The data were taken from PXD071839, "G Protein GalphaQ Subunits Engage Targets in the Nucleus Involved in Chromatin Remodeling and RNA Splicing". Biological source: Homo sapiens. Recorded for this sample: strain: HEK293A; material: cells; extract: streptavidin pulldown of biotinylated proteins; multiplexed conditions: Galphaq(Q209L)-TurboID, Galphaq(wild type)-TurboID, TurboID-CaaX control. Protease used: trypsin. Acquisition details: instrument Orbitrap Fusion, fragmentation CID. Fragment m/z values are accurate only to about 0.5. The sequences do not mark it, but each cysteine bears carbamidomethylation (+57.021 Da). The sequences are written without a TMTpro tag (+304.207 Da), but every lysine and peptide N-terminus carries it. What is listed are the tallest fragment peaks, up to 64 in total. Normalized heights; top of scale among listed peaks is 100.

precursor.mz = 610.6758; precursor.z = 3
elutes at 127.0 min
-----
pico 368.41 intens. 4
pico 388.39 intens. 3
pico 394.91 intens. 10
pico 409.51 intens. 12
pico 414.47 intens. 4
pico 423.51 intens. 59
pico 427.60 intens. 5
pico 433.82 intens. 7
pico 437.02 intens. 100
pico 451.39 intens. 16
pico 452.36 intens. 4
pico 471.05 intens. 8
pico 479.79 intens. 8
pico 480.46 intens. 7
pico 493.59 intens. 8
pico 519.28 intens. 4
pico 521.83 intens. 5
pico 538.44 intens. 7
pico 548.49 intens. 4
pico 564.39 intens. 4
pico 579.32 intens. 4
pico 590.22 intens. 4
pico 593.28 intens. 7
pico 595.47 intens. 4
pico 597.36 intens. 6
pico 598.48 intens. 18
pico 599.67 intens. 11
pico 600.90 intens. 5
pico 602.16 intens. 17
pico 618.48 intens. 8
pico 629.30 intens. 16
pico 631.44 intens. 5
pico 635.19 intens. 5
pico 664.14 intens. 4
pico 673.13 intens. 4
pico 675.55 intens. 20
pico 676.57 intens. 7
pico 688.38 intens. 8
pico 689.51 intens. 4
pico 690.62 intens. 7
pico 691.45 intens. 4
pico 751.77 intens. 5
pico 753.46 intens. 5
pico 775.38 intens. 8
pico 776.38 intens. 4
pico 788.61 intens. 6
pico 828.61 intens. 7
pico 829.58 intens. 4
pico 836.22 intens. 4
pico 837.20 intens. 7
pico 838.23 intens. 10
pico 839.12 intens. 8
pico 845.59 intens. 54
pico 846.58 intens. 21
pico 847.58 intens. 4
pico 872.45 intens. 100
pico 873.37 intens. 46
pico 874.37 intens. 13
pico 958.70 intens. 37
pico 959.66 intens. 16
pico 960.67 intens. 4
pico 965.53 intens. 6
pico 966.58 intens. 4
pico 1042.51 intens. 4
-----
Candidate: SLLGLGLPSGGFHDR [almost certain, 99%]
PTMs: only the fixed ones
Elemental formula: C76[13C]7H133N21[15N]2O23
Monoisotopic mass: 1829.0120 Da
Bonds covered: 9 of 14
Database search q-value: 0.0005
Taxon: Homo sapiens
Precursor neutral mass: 1829.006 Da
Residues whose order the peaks leave open: S1-L3, F12-R15
Annotation: y7++ 388.39 | b5++ 394.91 | b6++ 423.51 | y8++ 437.02 | b7++ 479.79 | y10++ 521.83 | b3 618.48 | b11++ 629.30 | y5 631.44 | b4 675.55 | b4 iso1 676.57 | y6 688.38 | y6 iso1 689.51 | y7 775.38 | y7 iso1 776.38 | b5 788.61 | b6 845.59 | b6 iso1 846.58 | y8 872.45 | y8 iso1 873.37 | b7 958.70 | b7 iso1 959.66 | y10 1042.51